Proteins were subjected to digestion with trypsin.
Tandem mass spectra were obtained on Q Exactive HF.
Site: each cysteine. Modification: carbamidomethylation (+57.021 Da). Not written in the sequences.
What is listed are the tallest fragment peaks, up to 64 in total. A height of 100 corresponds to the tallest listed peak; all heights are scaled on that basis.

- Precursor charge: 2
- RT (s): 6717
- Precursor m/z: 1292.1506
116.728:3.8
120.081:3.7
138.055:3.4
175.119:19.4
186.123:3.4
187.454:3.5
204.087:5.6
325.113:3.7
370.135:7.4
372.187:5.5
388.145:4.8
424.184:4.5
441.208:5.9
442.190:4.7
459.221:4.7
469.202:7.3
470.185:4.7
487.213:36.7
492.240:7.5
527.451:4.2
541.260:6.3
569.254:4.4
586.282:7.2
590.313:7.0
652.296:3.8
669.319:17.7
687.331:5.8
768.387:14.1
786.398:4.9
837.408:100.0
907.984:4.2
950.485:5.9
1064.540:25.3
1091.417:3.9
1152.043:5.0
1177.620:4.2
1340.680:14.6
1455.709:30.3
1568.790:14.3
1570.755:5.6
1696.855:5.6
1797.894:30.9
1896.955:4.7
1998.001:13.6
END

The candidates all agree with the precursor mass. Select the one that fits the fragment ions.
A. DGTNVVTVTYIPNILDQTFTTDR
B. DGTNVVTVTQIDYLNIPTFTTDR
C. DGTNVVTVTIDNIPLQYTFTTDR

B, sequence DGTNVVTVTQIDYLNIPTFTTDR. b and y ions that find a matching peak: 11 for A, 18 for B and 11 for C.

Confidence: confident
Interpreted peaks:
- y7, 837.41
- b5, 487.21
- y15, 1797.89
- y12, 1455.71
- y9, 1064.54
- y1, 175.12
- b7-H2O, 669.32
- y11, 1340.68
- y13, 1568.79
- b8-H2O, 768.39
- y17, 1998.00
- y4, 492.24
- b4-H2O, 370.14
- b5-H2O, 469.20
- b6, 586.28
- y8, 950.49
- b7, 687.33
- y14, 1696.86
- GTNV internal, 372.19
- b8, 786.40
- b4, 388.15
- a5, 459.22
- b5-NH3, 470.19
- y16, 1896.96
- b6-NH3, 569.25
- y10, 1177.62
- imm. F, 120.08